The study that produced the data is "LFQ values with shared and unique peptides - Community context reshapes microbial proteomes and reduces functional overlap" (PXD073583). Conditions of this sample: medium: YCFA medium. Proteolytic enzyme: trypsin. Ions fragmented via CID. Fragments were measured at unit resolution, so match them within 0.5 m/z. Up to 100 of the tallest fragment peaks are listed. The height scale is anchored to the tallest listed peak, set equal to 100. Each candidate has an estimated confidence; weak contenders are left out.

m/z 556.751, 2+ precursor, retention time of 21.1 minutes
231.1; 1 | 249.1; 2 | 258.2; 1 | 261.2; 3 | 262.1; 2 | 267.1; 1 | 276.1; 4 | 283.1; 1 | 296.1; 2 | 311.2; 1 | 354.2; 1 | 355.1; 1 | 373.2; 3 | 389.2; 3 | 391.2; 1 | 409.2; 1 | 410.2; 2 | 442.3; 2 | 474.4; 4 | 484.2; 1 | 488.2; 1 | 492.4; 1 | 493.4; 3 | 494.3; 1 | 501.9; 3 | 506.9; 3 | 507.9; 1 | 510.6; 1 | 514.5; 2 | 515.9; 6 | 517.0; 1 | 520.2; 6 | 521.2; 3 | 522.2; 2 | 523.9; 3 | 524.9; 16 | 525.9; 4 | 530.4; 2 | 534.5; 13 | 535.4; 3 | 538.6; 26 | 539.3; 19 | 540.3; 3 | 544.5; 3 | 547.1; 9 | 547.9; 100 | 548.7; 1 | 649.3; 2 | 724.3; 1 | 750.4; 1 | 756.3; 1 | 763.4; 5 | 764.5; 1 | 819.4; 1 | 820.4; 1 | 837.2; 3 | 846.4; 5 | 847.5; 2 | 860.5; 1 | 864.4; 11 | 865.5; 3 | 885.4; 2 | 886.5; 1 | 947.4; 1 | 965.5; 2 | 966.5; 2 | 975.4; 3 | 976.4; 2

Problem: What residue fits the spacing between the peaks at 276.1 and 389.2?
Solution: The match is leucine or isoleucine (L/I): gap 113.1, residue mass 113.1.

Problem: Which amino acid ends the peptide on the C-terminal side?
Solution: K, lysine.

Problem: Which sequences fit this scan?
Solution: M[+15.9949]TTNEMIEK (99%)

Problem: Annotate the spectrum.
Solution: 249.1 is b2, 276.1 is y2, 389.2 is y3, 520.2 is y4, 547.9 is p-18(2+), 649.3 is y5, 763.4 is y6, 764.5 is y6 M+1, 837.2 is b7, 846.4 is y7-18, 847.5 is y7-18 M+1, 864.4 is y7, 865.5 is y7 M+1

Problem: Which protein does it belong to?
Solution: Metal-dependent carboxypeptidase (SAMN02745229_03509, A0A1M6DD44, Butyrivibrio fibrisolvens), residues 1 to 9.

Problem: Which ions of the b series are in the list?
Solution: b2 and b7.